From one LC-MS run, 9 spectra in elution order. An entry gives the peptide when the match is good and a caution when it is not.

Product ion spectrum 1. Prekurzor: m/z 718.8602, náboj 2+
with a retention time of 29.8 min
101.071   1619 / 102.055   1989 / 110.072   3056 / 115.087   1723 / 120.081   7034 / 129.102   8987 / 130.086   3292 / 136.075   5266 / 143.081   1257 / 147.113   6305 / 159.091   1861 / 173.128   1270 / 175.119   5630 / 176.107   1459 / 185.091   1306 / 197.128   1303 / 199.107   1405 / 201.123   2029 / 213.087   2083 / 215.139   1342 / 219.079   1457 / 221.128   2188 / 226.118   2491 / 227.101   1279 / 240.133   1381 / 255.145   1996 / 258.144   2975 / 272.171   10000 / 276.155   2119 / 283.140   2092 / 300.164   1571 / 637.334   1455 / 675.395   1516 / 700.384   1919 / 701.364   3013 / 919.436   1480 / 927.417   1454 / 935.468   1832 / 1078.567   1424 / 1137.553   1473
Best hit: KGNPIMYDLEEK (low)
Labelled peaks: 102.055 imm(E); 129.102 y1-H2O; 130.086 y1-NH3; 136.075 imm(Y); 147.113 y1; 258.144 y2-H2O; 272.171 a3; 276.155 y2; 283.140 b3-NH3; 300.164 b3; 919.436 b8; 927.417 y7; 1137.553 y9

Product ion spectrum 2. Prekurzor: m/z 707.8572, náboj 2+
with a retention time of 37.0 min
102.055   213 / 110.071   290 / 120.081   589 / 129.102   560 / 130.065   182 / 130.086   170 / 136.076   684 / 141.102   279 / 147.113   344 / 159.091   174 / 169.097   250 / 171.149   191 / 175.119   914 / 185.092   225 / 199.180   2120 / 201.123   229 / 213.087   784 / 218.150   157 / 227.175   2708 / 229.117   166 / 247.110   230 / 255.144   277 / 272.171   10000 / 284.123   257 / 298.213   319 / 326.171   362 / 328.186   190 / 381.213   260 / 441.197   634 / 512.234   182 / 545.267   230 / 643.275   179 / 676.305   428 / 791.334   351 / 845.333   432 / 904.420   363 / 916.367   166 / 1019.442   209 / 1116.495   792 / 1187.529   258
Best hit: LLAPDLDMASDPR picked at isotope +1 (very high)
Labelled peaks: 141.102 internal AP-CO; 169.097 internal AP; 175.119 y1; 185.092 internal PD-CO; 199.180 a2; 201.123 internal DL-CO; 213.087 internal PD; 227.175 b2; 229.117 internal DL; 255.144 y2-NH3; 272.171 y2; 284.123 internal APD; 298.213 b3; 326.171 internal PDL; 441.197 internal PDLD; 545.267 y5; 643.275 internal PDLDMA; 676.305 y6; 791.334 y7; 904.420 y8; 1019.442 y9; 1116.495 y10; 1187.529 y11

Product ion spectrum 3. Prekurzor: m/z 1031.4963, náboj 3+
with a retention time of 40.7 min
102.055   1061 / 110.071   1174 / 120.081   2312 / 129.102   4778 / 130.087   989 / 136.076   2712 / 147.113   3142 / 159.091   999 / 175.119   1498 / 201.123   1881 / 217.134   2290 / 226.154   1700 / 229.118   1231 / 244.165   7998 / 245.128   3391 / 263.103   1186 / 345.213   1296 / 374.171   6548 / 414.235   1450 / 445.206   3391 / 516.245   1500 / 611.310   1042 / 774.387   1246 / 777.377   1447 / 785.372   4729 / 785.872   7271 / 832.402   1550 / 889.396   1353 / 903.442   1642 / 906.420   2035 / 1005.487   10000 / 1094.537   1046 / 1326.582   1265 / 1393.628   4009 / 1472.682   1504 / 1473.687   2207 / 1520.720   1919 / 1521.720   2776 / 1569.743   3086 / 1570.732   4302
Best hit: KGIDYAEEVPFEAAPPMGFHATGAEETPK picked at isotope +3 (high)
Labelled peaks: 102.055 imm(E); 110.071 imm(H); 120.081 imm(F); 129.102 y1-H2O; 130.087 y1-NH3; 136.076 imm(Y); 147.113 y1; 217.134 internal PF-CO; 226.154 y2-H2O; 229.118 y4-NH3(2+); 244.165 y2; 245.128 internal PF; 345.213 y3; 374.171 internal PFE; 414.235 b4; 445.206 internal PFEA; 516.245 internal PFEAA; 777.377 b7; 785.372 y15(2+); 785.872 y15(2+)+i; 832.402 y8; 889.396 b8-NH3; 903.442 y9; 906.420 b8; 1005.487 b9; 1472.682 y14; 1473.687 y14+i; 1520.720 b14; 1521.720 b14+i; 1569.743 y15

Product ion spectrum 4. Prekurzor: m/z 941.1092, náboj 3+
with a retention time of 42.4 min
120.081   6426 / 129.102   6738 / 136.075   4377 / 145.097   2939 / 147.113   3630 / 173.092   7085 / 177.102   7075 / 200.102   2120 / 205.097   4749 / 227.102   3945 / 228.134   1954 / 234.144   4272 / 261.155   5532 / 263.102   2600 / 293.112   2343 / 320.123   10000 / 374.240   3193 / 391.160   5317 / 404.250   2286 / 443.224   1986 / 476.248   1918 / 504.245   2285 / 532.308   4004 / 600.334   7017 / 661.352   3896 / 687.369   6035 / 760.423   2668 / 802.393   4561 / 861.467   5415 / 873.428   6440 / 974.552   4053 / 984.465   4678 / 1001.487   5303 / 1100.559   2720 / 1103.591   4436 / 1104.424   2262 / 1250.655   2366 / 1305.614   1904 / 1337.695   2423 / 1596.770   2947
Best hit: GFDALGMTEHQQYELVQADSPELNK picked at isotope +1 (high)
Labelled peaks: 120.081 imm(F); 129.102 y1-H2O; 136.075 imm(Y); 147.113 y1; 177.102 a2; 200.102 internal QA; 205.097 b2; 227.102 internal PE; 228.134 internal VQ; 261.155 y2; 263.102 internal FD; 293.112 internal YE; 320.123 b3; 374.240 y3; 391.160 b4; 476.248 a5; 504.245 b5; 600.334 y5; 687.369 y6; 802.393 y7; 873.428 y8; 984.465 y9-NH3; 1001.487 y9; 1100.559 y10

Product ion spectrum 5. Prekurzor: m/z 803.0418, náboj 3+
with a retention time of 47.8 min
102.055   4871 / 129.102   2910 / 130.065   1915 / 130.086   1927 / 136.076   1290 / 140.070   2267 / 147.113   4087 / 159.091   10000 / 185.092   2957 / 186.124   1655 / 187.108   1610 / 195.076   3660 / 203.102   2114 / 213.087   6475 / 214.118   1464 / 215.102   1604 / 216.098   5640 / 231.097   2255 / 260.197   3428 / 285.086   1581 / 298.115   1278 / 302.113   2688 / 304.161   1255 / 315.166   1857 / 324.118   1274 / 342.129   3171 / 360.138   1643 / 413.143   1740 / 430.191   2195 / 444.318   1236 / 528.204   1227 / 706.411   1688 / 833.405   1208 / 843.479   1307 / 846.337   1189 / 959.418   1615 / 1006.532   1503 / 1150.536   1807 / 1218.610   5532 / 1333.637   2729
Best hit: ETEWDVTNPDPDYHFDAILK picked at isotope +2 (very high)
Labelled peaks: 102.055 a1; 129.102 y1-H2O; 130.086 y1-NH3; 136.076 imm(Y); 147.113 y1; 159.091 imm(W); 187.108 internal DV-CO; 203.102 a2; 213.087 b2-H2O; 215.102 internal DV; 216.098 internal TN; 231.097 b2; 260.197 y2; 302.113 internal WD; 315.166 internal VTN; 342.129 b3-H2O; 360.138 b3; 430.191 internal DVTN; 444.318 y4; 528.204 b4-H2O; 706.411 y6; 843.479 y7; 1006.532 y8; 1218.610 y10; 1333.637 y11

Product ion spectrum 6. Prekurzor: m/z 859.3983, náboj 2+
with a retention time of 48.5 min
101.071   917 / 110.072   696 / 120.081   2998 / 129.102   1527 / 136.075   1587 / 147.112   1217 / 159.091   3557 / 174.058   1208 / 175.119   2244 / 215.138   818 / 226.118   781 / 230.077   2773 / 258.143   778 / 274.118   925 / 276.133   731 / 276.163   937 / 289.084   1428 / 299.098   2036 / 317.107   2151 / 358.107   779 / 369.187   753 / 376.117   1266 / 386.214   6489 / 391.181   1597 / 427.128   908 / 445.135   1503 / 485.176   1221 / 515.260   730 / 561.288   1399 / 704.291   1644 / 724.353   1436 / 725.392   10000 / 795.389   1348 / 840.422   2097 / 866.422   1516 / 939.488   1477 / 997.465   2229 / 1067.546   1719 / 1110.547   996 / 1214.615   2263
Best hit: DNSWFQVDPLEPNR picked at isotope +1 (high)
Labelled peaks: 101.071 imm(Q); 120.081 imm(F); 159.091 imm(W); 175.119 y1; 230.077 b2; 274.118 internal SW; 276.133 internal FQ; 299.098 b3-H2O; 317.107 b3; 369.187 y3-NH3; 386.214 y3; 485.176 b4-H2O; 515.260 y4; 725.392 y6; 840.422 y7; 939.488 y8; 1067.546 y9; 1214.615 y10

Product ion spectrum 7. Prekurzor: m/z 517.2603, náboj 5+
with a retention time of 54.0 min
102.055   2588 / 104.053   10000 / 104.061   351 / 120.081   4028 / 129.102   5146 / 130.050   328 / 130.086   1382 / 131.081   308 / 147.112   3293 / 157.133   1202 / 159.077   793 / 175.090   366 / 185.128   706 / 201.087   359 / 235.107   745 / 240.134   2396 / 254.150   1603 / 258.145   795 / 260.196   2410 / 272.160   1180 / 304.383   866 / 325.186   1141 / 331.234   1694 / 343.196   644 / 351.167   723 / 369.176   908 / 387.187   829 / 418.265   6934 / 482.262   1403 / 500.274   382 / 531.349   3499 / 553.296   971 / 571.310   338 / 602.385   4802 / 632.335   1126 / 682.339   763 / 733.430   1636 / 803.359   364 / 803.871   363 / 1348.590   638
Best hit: EKELAEFN(+0.98)EEEKEMLQALSALK picked at isotope +2 (very low); EKELAEFNEEEKEMLQ(+0.98)ALSALK picked at isotope +2 (very low); EKELAEFNEEEKEMLQALSALK picked at isotope +3 (very low)
Deamidation and a 13C precursor both add about 1 Da.
Labelled peaks, assuming the first: 102.055 a1; 104.053 imm(M); 120.081 imm(F); 129.102 y1-H2O; 130.086 y1-NH3; 131.081 internal SA-CO; 147.112 y1; 157.133 internal LA-CO; 159.077 internal SA; 185.128 internal LA; 201.087 internal AE; 240.134 b2-H2O; 254.150 internal ALS-H2O; 258.145 b2; 260.196 y2; 272.160 internal ALS; 331.234 y3; 343.196 internal ALSA; 369.176 b3-H2O; 387.187 b3; 418.265 y4; 482.262 b4-H2O; 500.274 b4; 531.349 y5; 553.296 b5-H2O; 571.310 b5; 602.385 y6; 682.339 b6-H2O

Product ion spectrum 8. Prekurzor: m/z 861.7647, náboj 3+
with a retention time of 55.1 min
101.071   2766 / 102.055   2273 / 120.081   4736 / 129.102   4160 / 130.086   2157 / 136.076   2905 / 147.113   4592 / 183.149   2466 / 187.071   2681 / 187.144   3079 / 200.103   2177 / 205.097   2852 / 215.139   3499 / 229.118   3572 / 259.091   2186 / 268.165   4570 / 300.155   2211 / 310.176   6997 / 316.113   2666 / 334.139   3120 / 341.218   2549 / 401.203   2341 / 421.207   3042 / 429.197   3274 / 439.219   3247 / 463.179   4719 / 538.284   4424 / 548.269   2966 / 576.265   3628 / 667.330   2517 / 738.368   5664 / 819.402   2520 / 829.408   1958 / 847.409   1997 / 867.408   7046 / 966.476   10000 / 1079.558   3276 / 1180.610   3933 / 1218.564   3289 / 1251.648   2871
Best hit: FGEEIGALGDEQLAALVEAEVEYK picked at isotope +3 (very high)
Labelled peaks: 101.071 imm(Q); 102.055 imm(E); 120.081 imm(F); 129.102 y1-H2O; 130.086 y1-NH3; 136.076 imm(Y); 147.113 y1; 187.071 internal GE; 205.097 b2; 229.118 internal VE; 259.091 internal EE; 300.155 internal EIG; 310.176 y2; 316.113 internal GEE; 334.139 b3; 421.207 y3-H2O; 429.197 internal GEEI; 439.219 y3; 463.179 b4; 538.284 y4; 548.269 a5; 576.265 b5; 667.330 y5; 738.368 y6; 867.408 y7; 966.476 y8; 1079.558 y9

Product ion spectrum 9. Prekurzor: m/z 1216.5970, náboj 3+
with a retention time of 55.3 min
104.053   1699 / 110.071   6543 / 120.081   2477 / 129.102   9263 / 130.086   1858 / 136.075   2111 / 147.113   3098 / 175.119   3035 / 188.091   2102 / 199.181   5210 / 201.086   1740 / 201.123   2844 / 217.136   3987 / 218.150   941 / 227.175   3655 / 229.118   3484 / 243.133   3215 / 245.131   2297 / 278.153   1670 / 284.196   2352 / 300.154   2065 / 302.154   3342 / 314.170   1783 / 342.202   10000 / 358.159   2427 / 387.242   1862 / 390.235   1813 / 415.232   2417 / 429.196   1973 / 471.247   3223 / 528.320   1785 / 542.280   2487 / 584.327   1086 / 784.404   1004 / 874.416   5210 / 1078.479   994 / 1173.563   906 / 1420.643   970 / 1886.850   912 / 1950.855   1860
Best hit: ILDLEAEVNTVVEAAKPFAEGEIEGM(+15.99)PEEEATAK picked at isotope +2 (moderate); ILDLEAEVN(+0.98)TVVEAAKPFAEGEIEGM(+15.99)PEEEATAK picked at isotope +1 (very low)
Deamidation and a 13C precursor both add about 1 Da.
Labelled peaks, assuming the first: 104.053 imm(M); 120.081 imm(F); 129.102 y1-H2O; 130.086 y1-NH3; 147.113 y1; 199.181 a2; 201.086 internal EA; 201.123 y2-NH3; 218.150 y2; 227.175 b2; 229.118 internal LD; 243.133 internal LE; 300.154 internal AEV; 314.170 internal LEA; 342.202 b3; 358.159 internal DLE; 390.235 y4; 429.196 y8-NH3(2+); 471.247 internal LDLE; 584.327 b5; 784.404 b7; 874.416 y8; 1078.479 y10; 1950.855 y18

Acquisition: The specimen is from Prorocentrum donghaiense. Conditions of this sample: material: cells (field phytoplankton); setting: coastal sea, dinoflagellate bloom area; extract: tryptic peptides, high-pH reversed-phase fraction. Proteins were digested with trypsin. Spectra were acquired by HCD fragmentation; the instrument was Q Exactive HF.